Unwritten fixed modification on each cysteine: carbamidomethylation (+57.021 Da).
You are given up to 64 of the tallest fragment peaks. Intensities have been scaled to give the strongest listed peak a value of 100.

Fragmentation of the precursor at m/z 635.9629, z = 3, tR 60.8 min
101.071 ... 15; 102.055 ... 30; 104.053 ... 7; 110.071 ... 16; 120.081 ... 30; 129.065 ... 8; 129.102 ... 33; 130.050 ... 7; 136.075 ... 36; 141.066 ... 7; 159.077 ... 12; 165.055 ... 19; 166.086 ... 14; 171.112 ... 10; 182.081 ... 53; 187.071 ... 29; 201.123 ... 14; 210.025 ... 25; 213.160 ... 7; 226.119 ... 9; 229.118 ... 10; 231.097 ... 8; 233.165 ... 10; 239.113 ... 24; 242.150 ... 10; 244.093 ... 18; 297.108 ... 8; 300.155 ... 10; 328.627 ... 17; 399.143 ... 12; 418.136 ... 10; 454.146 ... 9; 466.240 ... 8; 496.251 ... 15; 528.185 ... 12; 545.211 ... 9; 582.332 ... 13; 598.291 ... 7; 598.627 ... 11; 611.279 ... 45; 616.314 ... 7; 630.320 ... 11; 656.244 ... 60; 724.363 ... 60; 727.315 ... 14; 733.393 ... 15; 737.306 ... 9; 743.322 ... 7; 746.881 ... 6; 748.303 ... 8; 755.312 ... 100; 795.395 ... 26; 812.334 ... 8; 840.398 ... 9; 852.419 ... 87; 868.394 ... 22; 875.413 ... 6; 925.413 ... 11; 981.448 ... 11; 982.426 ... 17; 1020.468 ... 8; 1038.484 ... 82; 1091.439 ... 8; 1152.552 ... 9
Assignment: THCEQVLGEGALDRGTY
Confidence in the match: confident, 99%
Formula: C79H124N24O29S
Monoisotopic mass: 1904.8687 Da
Precursor mass error: -0.9 ppm
Explained intensity: 74%
Backbone bonds with an ion: 13 of 16
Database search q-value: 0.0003
Organism: Homo sapiens
Annotation: b6 755.312; y8 852.419; y10 1038.484; b5 656.244; y6 724.363; y1 182.081; y5 611.279; Y immonium 136.075; E immonium 102.055; GE internal 187.071; y7 795.395; b2 239.113; b7 868.394; GEG internal 244.093; b5^2+ 328.627; H immonium 110.071; y4 496.251; Q immonium 101.071; LD-CO internal 201.123; a6 727.315; GT internal 159.077; b3 399.143; b4 528.185; y9 981.448; b8 925.413; LG internal 171.112; LGE internal 300.155; LD internal 229.118; CEQ internal 418.136; GAL internal 242.150; b6-H2O 737.306; a7 840.398; y10-H2O 1020.468; GA internal 129.065; GT-H2O internal 141.066; VL internal 213.160

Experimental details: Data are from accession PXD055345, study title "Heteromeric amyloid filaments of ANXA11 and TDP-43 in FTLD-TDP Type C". In terms of species, the sample is from Homo sapiens. The sample: material: prefrontal cortex, sarkosyl-insoluble filament extract; clinical group: FTLD-TDP type C; extract: sarkosyl-insoluble, chymotrypsin digest; fraction: 1. Digest: chymotrypsin. Fragmentation by HCD; spectra measured on Q Exactive Plus.